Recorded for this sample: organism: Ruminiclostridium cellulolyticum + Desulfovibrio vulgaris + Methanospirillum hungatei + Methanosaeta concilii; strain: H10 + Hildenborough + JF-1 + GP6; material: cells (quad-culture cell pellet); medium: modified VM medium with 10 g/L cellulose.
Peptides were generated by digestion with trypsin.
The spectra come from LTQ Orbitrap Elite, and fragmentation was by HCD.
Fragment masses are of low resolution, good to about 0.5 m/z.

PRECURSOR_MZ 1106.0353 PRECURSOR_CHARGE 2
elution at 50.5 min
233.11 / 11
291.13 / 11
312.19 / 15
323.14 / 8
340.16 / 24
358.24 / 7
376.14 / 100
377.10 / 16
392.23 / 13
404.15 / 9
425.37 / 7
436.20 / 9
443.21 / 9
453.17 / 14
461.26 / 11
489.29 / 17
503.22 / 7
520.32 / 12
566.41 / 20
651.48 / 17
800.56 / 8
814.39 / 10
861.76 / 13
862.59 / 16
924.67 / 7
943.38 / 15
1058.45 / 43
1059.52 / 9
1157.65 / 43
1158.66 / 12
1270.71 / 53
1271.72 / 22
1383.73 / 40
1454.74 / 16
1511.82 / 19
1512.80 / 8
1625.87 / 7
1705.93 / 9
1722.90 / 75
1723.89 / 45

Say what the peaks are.
y3: 291.13
y4: 392.23
y5: 520.32
y6: 651.48
y7: 814.39
y8: 943.38
y9: 1058.45
y10: 1157.65
y11: 1270.71
y12: 1383.73
y13: 1454.74
y14: 1511.82
y15: 1625.87
y16: 1722.90
b3: 376.14
b4: 489.29
y5-NH3: 503.22
y16-NH3: 1705.93
b3-H2O: 358.24
b9-NH3: 924.67
a4: 461.26
a8: 800.56
b3 isotope: 377.10
y9 isotope: 1059.52
y10 isotope: 1158.66
y11 isotope: 1271.72
y14 isotope: 1512.80
y16 isotope: 1723.89

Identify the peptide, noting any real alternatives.
LDM(ox)LPNGAIIVDEYMQTSGK (99%)

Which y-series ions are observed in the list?
y3, y4, y5, y6, y7, y8, y9, y10, y11, y12, y13, y14, y15 and y16.

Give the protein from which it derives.
FAD-dependent pyridine nucleotide-disulphide oxidoreductase (Ccel_2483, B8I646, Ruminiclostridium cellulolyticum), residues 254 to 273.

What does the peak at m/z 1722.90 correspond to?
What appears at m/z 1722.90 is y16, namely the last 16 residues (PNGAIIVDEYMQTSGK), charge 1+.

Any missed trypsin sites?
No missed cleavages.